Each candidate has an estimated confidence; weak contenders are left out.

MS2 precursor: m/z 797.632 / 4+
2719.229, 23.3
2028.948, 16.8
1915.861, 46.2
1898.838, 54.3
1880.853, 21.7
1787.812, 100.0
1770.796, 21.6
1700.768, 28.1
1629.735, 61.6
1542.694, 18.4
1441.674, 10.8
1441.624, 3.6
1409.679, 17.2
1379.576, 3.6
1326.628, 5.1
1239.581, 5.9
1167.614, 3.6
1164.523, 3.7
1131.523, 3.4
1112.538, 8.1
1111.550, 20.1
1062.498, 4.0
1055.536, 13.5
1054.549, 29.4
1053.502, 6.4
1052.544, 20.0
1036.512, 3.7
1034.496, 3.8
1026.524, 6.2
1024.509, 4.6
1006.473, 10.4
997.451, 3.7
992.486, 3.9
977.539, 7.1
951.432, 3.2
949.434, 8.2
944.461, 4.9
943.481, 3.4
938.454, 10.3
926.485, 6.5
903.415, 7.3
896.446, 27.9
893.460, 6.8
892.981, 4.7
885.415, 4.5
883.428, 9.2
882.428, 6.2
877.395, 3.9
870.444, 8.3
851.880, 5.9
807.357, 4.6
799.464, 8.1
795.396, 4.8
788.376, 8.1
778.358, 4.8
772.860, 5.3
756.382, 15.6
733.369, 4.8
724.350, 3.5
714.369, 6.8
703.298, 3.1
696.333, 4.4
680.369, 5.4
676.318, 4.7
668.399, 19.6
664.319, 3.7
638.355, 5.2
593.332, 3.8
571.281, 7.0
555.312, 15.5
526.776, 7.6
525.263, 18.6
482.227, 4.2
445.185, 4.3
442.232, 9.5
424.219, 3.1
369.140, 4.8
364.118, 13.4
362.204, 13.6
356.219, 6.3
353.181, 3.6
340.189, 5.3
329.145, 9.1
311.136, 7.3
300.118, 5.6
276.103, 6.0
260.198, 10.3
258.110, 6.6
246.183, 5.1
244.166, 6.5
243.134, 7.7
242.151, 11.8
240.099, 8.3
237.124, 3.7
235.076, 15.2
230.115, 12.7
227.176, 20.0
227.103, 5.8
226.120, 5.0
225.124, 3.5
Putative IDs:
* LLEAQLEEQLQSASTDSQSQSEEMAH(cam)LK - 15%
* LLEAQLEEQLQSASTDSQSQSEEM(cam)AHLK - 10%
* LLEAQLEEQLQSASTD(cam)SQSQSEEMAHLK - 10%
Identified fragments, assuming the first: y2 (260.20), y20^2 (1131.52), b2 (227.18), b3 (356.22), b5 (555.31), b6 (668.40), b8 (926.49), b9 (1054.55), y11-18 (1326.63), y14-18 (1629.74), internal-EAQ-18 (311.14), internal-EAQ (329.15), internal-LEAQ (442.23)

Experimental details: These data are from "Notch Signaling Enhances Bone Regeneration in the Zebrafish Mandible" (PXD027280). The sample derives from Danio rerio. Experimental condition: material: regenerating mandible tissue. Proteolysis: trypsin. The instrument was Q Exactive HF. Peaks come from MaxQuant's processed lists, in which most multiply charged fragments are given as 1+.